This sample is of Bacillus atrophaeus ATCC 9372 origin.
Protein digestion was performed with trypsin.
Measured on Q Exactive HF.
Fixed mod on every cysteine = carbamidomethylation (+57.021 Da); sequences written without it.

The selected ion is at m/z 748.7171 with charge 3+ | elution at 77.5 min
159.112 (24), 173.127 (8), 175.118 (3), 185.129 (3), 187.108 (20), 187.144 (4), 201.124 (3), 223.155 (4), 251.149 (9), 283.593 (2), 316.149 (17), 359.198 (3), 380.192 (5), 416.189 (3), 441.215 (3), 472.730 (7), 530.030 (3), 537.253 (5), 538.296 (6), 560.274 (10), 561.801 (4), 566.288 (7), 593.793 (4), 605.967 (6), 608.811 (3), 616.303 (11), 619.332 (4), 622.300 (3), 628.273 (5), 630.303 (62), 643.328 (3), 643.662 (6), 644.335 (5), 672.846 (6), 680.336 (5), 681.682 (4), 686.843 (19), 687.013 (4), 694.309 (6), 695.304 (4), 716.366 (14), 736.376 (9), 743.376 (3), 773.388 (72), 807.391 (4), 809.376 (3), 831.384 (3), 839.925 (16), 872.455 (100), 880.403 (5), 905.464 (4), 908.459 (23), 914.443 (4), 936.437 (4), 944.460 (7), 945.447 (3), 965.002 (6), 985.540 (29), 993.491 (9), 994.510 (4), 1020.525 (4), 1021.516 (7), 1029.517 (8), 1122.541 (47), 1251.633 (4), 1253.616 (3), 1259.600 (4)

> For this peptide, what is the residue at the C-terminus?
R, arginine.

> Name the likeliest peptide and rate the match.
SVELHNEALEHIVGGVNSPSR [99%]

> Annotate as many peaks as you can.
a2 at 159.112 | y1 at 175.118 | internal AL at 185.129 | b2 at 187.108 | internal LH-CO at 223.155 | internal LH at 251.149 | b3 at 316.149 | y3 at 359.198 | internal ELH at 380.192 | a5 at 538.296 | y5 at 560.274 | y11²⁺ at 561.801 | b5 at 566.288 | b11²⁺ at 630.303 | y18³⁺ at 643.662 | b6 at 680.336 | b12²⁺ at 686.843 | y7 at 716.366 | b13²⁺ at 736.376 | y8 at 773.388 | b7 at 809.376 | y16²⁺ at 839.925 | y9 at 872.455 | b8 at 880.403 | y17²⁺ at 908.459 | y18²⁺ at 965.002 | y10 at 985.540 | b9 at 993.491 | y19-H2O²⁺ at 1020.525 | y19²⁺ at 1029.517 | b10 at 1122.541 | y12 at 1251.633 | b11 at 1259.600